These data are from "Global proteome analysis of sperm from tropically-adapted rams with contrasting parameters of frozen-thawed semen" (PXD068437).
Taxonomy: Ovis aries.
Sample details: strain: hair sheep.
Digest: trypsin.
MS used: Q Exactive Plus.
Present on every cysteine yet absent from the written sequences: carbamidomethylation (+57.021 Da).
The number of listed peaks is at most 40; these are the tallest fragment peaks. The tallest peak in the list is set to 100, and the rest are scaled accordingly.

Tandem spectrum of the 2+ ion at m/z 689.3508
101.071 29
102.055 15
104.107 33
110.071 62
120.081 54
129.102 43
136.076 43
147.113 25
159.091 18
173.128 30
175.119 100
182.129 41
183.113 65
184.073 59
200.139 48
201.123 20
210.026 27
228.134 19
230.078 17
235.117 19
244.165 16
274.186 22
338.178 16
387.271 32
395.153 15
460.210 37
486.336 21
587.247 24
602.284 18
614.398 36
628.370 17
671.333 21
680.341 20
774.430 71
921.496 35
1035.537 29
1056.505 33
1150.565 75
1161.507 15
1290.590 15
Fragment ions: 175.119 [y(1) +R], 274.186 [y(2) +V], 387.271 [y(3) +I], 486.336 [y(4) +V], 614.398 [y(5) +Q], 774.430 [y(6) +C], 921.496 [y(7) +F], 1035.537 [y(8) +N], 1150.565 [y(9) +D], 228.134 [b(2) +QV], 587.247 [b(5)-NH3], 101.071 [a(1)], 200.139 [a(2)], 680.341 [precursor-H2O++], 230.078 [int. DN], 120.081 [immonium F]
Candidate: QVDNFCQVIVR (99%)
Elemental formula: C59H96N18O18S | Calculated monoisotopic mass: 1376.6871 Da | Precursor mass error: -0.0 ppm | Bond coverage: 9 of 10 | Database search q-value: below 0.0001